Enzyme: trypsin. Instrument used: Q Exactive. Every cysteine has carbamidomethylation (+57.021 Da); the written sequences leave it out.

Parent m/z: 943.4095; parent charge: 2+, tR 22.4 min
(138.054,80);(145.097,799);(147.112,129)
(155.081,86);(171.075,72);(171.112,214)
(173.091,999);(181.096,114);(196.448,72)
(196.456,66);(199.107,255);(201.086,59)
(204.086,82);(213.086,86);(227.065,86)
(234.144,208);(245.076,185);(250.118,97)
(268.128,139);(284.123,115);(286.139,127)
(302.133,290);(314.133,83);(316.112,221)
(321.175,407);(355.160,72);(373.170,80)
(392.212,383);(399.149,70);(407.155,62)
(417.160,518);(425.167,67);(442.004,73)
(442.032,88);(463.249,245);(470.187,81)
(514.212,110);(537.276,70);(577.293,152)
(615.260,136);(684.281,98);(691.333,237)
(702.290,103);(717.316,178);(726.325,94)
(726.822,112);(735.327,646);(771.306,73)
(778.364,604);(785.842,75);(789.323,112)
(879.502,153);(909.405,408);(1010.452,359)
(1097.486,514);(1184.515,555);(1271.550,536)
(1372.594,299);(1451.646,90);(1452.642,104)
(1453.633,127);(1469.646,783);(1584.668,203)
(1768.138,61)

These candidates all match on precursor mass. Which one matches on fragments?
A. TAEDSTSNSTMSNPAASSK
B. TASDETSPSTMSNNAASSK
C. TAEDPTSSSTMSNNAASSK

Pick C, TAEDPTSSSTMSNNAASSK.

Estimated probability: 99%
Ions assigned:
mz,ion
173.091,b2
145.097,a2
1469.646,y15
735.327,y15^2
778.364,y8
1184.515,y12
1271.550,y13
417.160,b4
1097.486,y11
909.405,y9
321.175,y3
392.212,y4
1010.452,y10
1372.594,y14
302.133,b3
199.107,internal PT
463.249,y5
691.333,y7
316.112,internal AED
171.112,internal PT-CO
234.144,y2
1584.668,y16
245.076,internal ED
577.293,y6
268.128,internal PTS-H2O
615.260,b6
147.112,y1
286.139,internal PTS
284.123,b3-H2O
181.096,internal PT-H2O
789.323,b8
726.822,y15-H2O^2 isotope
514.212,b5
1452.642,y15-H2O isotope
702.290,b7
684.281,b7-H2O
726.325,y15-H2O^2
1451.646,y15-H2O
155.081,b2-H2O
213.086,internal DP
227.065,internal ED-H2O
314.133,internal DPT
373.170,internal PTSS
771.306,b8-H2O
399.149,b4-H2O
407.155,internal SSTM
201.086,internal AE